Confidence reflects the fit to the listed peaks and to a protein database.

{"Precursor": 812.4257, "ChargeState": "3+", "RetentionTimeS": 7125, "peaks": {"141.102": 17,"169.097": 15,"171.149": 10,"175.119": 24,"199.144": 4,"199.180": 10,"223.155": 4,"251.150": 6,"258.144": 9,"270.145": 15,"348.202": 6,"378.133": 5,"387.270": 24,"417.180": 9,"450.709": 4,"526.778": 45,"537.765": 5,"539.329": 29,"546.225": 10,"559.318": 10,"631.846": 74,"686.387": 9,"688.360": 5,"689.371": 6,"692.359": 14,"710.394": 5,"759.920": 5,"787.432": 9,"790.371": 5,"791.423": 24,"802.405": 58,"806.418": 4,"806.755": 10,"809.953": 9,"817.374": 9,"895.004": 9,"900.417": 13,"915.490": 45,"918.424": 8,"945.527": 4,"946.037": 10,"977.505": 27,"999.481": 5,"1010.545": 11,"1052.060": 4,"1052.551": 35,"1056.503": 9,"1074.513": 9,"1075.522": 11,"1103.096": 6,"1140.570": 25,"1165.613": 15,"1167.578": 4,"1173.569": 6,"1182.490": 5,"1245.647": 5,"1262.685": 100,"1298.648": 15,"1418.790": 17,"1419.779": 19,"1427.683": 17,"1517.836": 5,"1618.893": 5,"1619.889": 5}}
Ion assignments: y1 +R 175.119; y3 +VL 387.270; y5 +GD 559.318; y6 +E 688.360; y7 +N 802.405; y8 +I 915.490; y9 +H 1052.551; y9^2 526.778; y11 +PL 1262.685; y11^2 631.846; y13 +GV 1418.790; y14 +V 1517.836; y15 +T 1618.893; y15^2 809.953; y17^2 +GL 895.004; y18^2 +T 945.527; b2 +PA 169.097; b3 +T 270.145; b4 +M[Oxidation] 417.180; b5 +E 546.225; b8 +TGL 817.374; b9 +T 918.424; b11 +VG 1074.513; b12 +V 1173.569; y11-NH3 1245.647; b9-H2O 900.417; b10-H2O 999.481; b11-H2O 1056.503; a2 141.102; p-H2O^3 806.418; p-NH3^3 806.755; int(LH-CO) 223.155; int(LH) 251.150; int(TVG) 258.144; int(PLH) 348.202; int(TM[Oxidation]E) 378.133; y18^2 isotope 946.037; b11 isotope 1075.522; y15 isotope 1619.889
Rank 1: PATM[Oxidation]ETGLTVGVPLHINEGDVLR (0.99)
Formula: C105H175N29O35S
Matched intensity: 70%
Cleavages seen: 17 of 22
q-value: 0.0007
From protein: Elongation factor P (efp, Q6MKB4)
Residues: 151-173
Observed mass: 2434.255 Da

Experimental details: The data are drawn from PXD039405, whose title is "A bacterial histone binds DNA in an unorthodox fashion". Sample details: organism: Bdellovibrio bacteriovorus; material: cells; extract: whole cell extract; method: Q Exactive, HCD, 120 min gradient. The proteins were cleaved with trypsin. Ion dissociation was performed by HCD.